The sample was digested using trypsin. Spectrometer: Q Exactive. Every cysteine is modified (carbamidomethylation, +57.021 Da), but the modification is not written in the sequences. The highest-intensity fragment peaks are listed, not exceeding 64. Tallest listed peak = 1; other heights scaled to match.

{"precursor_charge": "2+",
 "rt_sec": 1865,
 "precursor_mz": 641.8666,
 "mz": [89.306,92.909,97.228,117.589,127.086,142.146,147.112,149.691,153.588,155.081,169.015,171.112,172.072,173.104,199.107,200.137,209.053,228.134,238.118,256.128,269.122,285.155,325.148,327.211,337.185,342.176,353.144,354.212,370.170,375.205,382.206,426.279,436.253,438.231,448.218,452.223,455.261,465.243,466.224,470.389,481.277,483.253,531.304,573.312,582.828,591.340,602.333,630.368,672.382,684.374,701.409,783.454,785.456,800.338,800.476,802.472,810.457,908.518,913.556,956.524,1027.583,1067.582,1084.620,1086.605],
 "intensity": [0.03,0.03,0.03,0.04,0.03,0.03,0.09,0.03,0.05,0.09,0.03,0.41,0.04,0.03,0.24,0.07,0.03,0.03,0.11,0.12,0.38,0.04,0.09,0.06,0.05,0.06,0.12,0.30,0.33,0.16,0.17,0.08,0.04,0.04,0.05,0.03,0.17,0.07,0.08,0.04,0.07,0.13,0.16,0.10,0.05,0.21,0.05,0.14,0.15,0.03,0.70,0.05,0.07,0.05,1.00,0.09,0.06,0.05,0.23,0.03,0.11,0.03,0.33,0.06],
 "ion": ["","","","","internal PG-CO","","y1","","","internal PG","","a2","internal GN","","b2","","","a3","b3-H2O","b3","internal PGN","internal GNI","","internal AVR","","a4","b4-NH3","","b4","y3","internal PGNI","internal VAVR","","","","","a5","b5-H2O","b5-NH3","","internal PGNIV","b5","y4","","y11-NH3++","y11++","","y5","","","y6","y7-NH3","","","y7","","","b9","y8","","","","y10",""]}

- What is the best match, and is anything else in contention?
  TPGNIVAVRPMK
Probability correct: 99%
Alternative assignments: none found